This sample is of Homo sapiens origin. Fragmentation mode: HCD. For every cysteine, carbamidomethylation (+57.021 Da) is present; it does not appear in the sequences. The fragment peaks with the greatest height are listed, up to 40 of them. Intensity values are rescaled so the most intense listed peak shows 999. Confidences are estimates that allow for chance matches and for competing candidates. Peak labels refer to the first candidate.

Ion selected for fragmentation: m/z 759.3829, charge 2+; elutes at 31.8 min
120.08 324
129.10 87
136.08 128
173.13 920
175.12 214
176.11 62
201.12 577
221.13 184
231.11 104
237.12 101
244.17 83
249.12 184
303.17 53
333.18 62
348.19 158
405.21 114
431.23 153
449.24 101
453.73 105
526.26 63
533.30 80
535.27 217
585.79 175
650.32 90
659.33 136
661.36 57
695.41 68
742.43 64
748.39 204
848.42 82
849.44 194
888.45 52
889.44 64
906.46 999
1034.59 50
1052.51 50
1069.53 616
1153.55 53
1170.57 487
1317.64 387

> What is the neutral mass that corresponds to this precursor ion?
Take the m/z, subtract 1.00728, multiply what remains by 2, and you get 1516.751 Da.

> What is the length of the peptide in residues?
Length: 13 residues.

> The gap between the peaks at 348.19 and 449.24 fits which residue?
A residue mass of 101.05, that of threonine (T), matches the observed gap of 101.05.

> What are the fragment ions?
906.46: y8 | 173.13: a2 | 1069.53: y9 | 201.12: b2 | 1170.57: y10 | 1317.64: y11 | 120.08: immonium F | 535.27: y9^2 | 175.12: y1 | 748.39: y6 | 849.44: y7 | 221.13: int(FT-CO) | 249.12: int(FT) | 585.79: y10^2 | 348.19: b3 | 431.23: b4-H2O | 659.33: y11^2 | 136.08: immonium Y | 405.21: y3 | 453.73: y8^2 | 231.11: int(FT-H2O) | 449.24: b4 | 650.32: y11-H2O^2 | 533.30: y4 | 889.44: y8-NH3 | 526.26: y9-H2O^2 | 661.36: y5 | 1153.55: y10-NH3 | 888.45: y8-H2O

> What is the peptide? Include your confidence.
SIFTYGTSQKTER, 99%